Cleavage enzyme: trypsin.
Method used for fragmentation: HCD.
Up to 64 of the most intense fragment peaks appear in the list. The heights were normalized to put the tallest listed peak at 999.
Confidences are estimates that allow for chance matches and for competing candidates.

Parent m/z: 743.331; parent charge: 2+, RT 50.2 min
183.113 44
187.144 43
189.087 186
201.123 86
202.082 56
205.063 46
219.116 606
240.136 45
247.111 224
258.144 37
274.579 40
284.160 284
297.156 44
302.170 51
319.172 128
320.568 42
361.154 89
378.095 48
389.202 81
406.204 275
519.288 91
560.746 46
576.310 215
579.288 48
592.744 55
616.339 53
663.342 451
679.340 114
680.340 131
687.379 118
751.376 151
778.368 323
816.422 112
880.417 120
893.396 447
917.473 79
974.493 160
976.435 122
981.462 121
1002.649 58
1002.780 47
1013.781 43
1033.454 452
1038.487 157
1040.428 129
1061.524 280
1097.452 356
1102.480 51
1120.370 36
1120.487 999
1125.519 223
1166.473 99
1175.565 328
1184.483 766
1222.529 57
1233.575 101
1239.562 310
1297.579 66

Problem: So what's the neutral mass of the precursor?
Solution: Subtract 1.00728 from the m/z and multiply the result by 2: 1484.647 Da.

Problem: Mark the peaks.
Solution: 183.113 internal-IS-18; 189.087 b2; 201.123 internal-IS; 205.063 internal-GM(+15.99); 240.136 internal-ISG-18; 258.144 internal-ISG; 284.160 b3-18; 302.170 b3; 319.172 y3; 378.095 internal-M(+15.99)DD; 389.202 b4; 406.204 y4; 519.288 y5; 560.746 y12-64^2; 576.310 y6; 592.744 y12^2; 663.342 y7; 778.368 y8; 893.396 y9; 976.435 y10-64; 1033.454 y11-64; 1040.428 y10; 1097.452 y11; 1120.487 y12-64; 1166.473 y12-18; 1184.483 y12; 1233.575 y13-64; 1297.579 y13

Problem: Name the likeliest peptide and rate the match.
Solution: STISGM(+15.99)DDSGLSGSR
Match confidence: 0.99
Probable second peptide in the scan: M(+15.99)VNSGTEATM(+15.99)SAVR (2+), giving 247.111 b2; 361.154 b3; 579.288 y5; 680.340 y6; 751.376 y7; 880.417 y8; 981.462 y9; 1038.487 y10; 1125.519 y11; 1239.562 y12